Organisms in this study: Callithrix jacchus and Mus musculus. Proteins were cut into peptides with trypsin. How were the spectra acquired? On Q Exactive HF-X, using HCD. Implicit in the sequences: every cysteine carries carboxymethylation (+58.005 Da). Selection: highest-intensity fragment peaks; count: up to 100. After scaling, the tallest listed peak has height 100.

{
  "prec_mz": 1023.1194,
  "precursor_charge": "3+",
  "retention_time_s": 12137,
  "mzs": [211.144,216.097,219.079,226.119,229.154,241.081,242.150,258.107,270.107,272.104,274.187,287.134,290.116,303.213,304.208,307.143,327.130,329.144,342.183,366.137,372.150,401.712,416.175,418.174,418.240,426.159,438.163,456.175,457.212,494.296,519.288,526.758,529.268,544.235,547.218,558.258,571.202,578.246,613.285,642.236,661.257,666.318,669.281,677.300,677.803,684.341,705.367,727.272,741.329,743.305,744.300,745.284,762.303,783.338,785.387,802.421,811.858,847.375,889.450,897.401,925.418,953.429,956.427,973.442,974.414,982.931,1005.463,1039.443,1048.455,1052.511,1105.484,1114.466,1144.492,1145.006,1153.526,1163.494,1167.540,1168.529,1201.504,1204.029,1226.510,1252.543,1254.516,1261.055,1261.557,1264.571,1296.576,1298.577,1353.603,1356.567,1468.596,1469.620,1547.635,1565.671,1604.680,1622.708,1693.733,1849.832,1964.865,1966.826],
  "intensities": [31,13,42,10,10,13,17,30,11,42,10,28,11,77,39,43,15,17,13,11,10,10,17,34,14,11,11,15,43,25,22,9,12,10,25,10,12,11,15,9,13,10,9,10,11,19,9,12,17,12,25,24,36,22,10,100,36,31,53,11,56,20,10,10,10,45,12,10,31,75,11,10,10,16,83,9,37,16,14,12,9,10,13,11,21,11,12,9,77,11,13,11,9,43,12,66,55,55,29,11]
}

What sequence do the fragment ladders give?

The precursor is at m/z 1023.1194, its charge is 3+, and its neutral mass is 3066.336 Da.

The y ladder begins at 19.018 (water plus a proton) and is read from the C-terminus:
y2 303.213: +284.195 = a gap (could be K + R, in either order)
y3 418.240: +115.027 = D
y4 519.288: +101.048 = T
y5 705.367: +186.079 = W
y6 802.421: +97.054 = P
y7 889.450: +87.029 = S
y8 1052.511: +163.061 = Y
y9 1167.540: +115.029 = D
y10 1296.576: +129.036 = E
y11 1353.603: +57.027 = G
y13 1565.671: +212.068 = a gap (could be D + P, in either order)
y14 1622.708: +57.037 = G
y15 1693.733: +71.025 = A
y? 1849.832: +156.099 = a gap (could be R, or G + V, in either order)
y? 1964.865: +115.033 = possibly D
What remains between the final y ion and the whole peptide (MH+)? 1102.48 = a gap, left open

Series: b; read from: N-terminus; start: a proton (1.007):
b2 219.079: +218.072 = a gap (could be A + M(+15.99), or M + S, in either order)
b3 290.116: +71.037 = A
b4 418.174: +128.058 = Q
b5 547.218: +129.044 = E
b6 661.257: +114.039 = N
b7 762.303: +101.046 = T

Between the cleavages of b 762.303 and y 1964.865, by the precursor mass: 341.18 = a gap, left open

These steps get as far as (218.072 Da)AQENT(341.18 Da)(115.033 Da)(156.099 Da)AG(212.068 Da)GEDYSPWTD(284.195 Da), leaving the gaps open.

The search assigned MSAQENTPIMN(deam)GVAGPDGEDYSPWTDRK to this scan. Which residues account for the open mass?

218.072 = MS (calculated 218.073)
341.18 = PIM (calculated 341.177)
115.033 = N(deam) (calculated 115.027)
156.099 = GV (calculated 156.090)
212.068 = PD (calculated 212.080)
284.195 = RK (calculated 284.196)
The whole peptide comes to 3066.334 Da, against 3066.336 measured.

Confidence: confident, 99%
What each peak is: {"int(PI)": 211.144, "int(NT)": 216.097, "b2": 219.079, "int(AGP)": 226.119, "int(QE)": 258.107, "int(GPD)": 270.107, "b3-H2O": 272.104, "int(SAQ)": 287.134, "b3": 290.116, "y2": 303.213, "int(GPDG)": 327.130, "int(AQE)": 329.144, "int(PIM)": 342.183, "int(QEN)": 372.150, "y6 2+": 401.712, "int(SAQE)": 416.175, "b4": 418.174, "y3": 418.240, "int(PIMN(deam))": 457.212, "y4": 519.288, "y8 2+": 526.758, "b5": 547.218, "b6": 661.257, "y11 2+": 677.300, "y11 2+ 13C": 677.803, "y5": 705.367, "b7-H2O": 744.300, "b7-NH3": 745.284, "b7": 762.303, "y13 2+": 783.338, "y6-NH3": 785.387, "y6": 802.421, "y14 2+": 811.858, "y15 2+": 847.375, "y7": 889.450, "y17 2+": 925.418, "y18-NH3 2+": 974.414, "y18 2+": 982.931, "y19-H2O 2+": 1039.443, "y19 2+": 1048.455, "y8": 1052.511, "y21-NH3 2+": 1145.006, "y21 2+": 1153.526, "y9": 1167.540, "y22 2+": 1204.029, "y23-NH3 2+": 1252.543, "y23 2+": 1261.055, "y23 2+ 13C": 1261.557, "y10": 1296.576, "y11": 1353.603, "b13-H2O": 1356.567, "y13": 1565.671, "y14-H2O": 1604.680, "y14": 1622.708, "y15": 1693.733, "y17": 1849.832, "y18": 1964.865}